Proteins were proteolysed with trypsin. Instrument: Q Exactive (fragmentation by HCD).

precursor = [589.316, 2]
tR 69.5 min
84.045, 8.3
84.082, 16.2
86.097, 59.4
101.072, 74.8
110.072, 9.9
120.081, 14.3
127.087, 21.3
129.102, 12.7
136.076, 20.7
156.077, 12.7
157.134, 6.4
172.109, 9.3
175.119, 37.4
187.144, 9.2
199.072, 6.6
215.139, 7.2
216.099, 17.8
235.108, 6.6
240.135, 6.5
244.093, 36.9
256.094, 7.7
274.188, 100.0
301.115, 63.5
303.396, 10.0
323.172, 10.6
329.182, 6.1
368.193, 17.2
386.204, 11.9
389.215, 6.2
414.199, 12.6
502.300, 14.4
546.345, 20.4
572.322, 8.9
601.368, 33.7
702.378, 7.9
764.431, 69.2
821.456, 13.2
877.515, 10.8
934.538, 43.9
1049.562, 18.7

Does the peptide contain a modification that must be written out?
Yes, the peptide carries carbamidomethylation on the N-terminus.

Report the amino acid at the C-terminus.
Residue: arginine (R).

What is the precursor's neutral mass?
The neutral mass is 1176.617 Da, from (m/z − 1.00728) × 2.

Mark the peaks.
175.119: y1, 274.188: y2, 389.215: y3, 502.300: y4, 601.368: y5, 764.431: y6, 877.515: y7, 934.538: y8, 1049.562: y9, 244.093: b2, 301.115: b3, 414.199: b4, 101.072: a1, 216.099: a2, 386.204: a4, 86.097: Imm-L/I, 136.076: Imm-Y

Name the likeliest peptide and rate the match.
[Carbamidomethyl]-ADGLYVLDVR - 0.85

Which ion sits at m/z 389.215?
The signal at m/z 389.215 is annotated y3: the last 3 residues (DVR), charge 1+.

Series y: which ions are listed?
y1, y2, y3, y4, y5, y6, y7, y8 and y9.